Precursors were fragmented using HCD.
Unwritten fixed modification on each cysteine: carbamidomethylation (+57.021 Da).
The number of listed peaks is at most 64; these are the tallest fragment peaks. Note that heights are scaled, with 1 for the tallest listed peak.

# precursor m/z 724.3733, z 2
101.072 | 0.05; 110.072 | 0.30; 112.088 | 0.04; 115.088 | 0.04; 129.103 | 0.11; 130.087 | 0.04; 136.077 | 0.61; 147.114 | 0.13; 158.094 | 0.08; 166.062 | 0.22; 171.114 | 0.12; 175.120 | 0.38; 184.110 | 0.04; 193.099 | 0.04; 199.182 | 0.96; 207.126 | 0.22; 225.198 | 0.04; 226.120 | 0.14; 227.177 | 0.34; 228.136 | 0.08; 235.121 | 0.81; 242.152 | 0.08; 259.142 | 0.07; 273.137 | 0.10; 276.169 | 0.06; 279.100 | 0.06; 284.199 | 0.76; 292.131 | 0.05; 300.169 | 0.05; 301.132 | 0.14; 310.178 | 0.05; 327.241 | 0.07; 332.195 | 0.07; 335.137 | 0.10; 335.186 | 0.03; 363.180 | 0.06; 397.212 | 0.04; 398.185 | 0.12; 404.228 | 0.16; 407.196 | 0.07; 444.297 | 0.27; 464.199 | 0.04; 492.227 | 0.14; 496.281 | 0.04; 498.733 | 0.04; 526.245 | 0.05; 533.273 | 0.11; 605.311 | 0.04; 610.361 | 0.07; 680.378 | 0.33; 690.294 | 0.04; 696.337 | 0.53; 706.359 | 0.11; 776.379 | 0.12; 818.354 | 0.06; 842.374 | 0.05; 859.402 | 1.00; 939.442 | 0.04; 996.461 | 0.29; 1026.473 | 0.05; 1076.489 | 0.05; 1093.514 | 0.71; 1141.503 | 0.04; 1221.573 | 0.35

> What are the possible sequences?
LIGAPHYYEQTR (0.99)

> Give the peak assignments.
175.120 (y(1)), 276.169 (y(2)), 404.228 (y(3)), 533.273 (y(4)), 696.337 (y(5)), 859.402 (y(6)), 996.461 (y(7)), 498.733 (y(7) 2+), 1093.514 (y(8)), 1221.573 (y(10)), 227.177 (b(2)), 284.199 (b(3)), 158.094 (y(1)-NH3), 259.142 (y(2)-NH3), 842.374 (y(6)-NH3), 1076.489 (y(8)-NH3), 199.182 (a(2)), 171.114 (IG internal), 207.126 (PH-CO internal), 226.120 (GAP internal), 235.121 (PH internal), 242.152 (IGA internal), 273.137 (HY-CO internal), 301.132 (HY internal), 363.180 (GAPH internal), 398.185 (PHY internal), 464.199 (HYY internal), 690.294 (PHYYE internal), 818.354 (PHYYEQ internal), 101.072 (immonium Q), 110.072 (immonium H), 112.088 (immonium R-NH3), 136.077 (immonium Y)

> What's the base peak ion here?
The ion observed at m/z 859.402 is y(6). It represents the last 6 residues (YYEQTR), charge 1+.

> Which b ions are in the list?
b2 and b3.